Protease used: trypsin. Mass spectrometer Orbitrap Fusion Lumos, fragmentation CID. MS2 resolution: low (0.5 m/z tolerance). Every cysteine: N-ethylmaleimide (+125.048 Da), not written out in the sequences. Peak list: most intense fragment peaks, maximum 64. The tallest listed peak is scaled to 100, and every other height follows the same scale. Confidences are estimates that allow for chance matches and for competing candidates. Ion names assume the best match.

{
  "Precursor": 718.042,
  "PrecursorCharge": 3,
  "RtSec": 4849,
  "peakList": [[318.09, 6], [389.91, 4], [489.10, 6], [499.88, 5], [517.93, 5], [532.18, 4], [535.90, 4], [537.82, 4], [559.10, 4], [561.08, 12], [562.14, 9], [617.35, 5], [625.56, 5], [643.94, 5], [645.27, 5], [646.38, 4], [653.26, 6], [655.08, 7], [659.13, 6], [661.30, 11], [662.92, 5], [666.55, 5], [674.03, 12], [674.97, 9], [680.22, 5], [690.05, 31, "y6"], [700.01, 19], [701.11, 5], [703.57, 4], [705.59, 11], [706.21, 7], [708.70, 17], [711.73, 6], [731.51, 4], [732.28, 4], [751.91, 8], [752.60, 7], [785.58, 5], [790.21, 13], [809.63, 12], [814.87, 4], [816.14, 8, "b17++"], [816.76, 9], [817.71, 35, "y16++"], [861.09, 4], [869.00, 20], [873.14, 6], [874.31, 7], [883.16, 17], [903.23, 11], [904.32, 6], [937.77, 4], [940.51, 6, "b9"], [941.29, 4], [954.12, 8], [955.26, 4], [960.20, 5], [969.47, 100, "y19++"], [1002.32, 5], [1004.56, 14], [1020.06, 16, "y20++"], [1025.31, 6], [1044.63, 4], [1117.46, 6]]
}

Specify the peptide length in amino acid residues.
21 residues in total.

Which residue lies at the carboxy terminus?
K (lysine).

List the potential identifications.
* LTGDMPLVLHGGTGIPADM(ox)IK: 98%

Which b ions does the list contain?
b9 and b17.